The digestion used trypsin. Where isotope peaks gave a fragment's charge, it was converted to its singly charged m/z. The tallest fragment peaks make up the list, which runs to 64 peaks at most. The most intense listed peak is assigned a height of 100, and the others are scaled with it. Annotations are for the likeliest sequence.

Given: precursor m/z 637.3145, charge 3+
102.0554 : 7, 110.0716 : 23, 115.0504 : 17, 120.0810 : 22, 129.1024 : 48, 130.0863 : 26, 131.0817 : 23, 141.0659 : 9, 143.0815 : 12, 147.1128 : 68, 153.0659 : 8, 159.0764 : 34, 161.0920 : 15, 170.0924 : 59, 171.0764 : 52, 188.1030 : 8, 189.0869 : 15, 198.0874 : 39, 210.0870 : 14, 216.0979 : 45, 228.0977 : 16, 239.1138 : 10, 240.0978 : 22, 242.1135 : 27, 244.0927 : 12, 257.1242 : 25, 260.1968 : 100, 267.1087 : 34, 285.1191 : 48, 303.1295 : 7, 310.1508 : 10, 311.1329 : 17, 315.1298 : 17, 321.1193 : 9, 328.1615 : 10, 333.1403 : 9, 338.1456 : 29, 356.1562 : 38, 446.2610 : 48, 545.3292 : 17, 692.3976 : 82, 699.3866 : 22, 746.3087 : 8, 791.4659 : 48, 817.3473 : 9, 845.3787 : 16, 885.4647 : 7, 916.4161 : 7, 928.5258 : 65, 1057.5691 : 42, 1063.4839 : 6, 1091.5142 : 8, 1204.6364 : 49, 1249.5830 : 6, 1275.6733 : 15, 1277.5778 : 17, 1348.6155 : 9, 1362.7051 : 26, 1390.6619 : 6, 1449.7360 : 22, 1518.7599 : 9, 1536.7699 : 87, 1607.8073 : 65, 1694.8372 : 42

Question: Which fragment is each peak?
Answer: 147.1128 [y1 +K], 260.1968 [y2 +I], 446.2610 [y4 +GE], 545.3292 [y5 +V], 692.3976 [y6 +F], 791.4659 [y7 +V], 928.5258 [y8 +H], 1057.5691 [y9 +E], 1204.6364 [y10 +F], 1275.6733 [y11 +A], 1362.7051 [y12 +S], 1449.7360 [y13 +S], 1536.7699 [y14 +S], 1607.8073 [y15 +A], 1694.8372 [y16 +S], 115.0504 [b2 +GG], 216.0979 [b3 +T], 303.1295 [b4 +S], 129.1024 [y1-H2O], 130.0863 [y1-NH3], 1518.7599 [y14-H2O], 198.0874 [b3-H2O], 285.1191 [b4-H2O], 356.1562 [b5-H2O], 188.1030 [a3], 131.0817 [GT-CO internal], 141.0659 [GT-H2O internal], 159.0764 [GT internal], 161.0920 [TS-CO internal], 171.0764 [TS-H2O internal], 189.0869 [TS internal], 239.1138 [EH-CO internal], 267.1087 [EH internal], 333.1403 [SASS internal], 102.0554 [immonium E], 110.0716 [immonium H], 120.0810 [immonium F]

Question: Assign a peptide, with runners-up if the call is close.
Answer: {"GGTSASSSAFEHVFVGEIK": "secure"}

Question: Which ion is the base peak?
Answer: mz=260.1968; ion=y2; description=the last 2 residues (IK), charge 1+

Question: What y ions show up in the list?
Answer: y1, y2, y4, y5, y6, y7, y8, y9, y10, y11, y12, y13, y14, y15 and y16.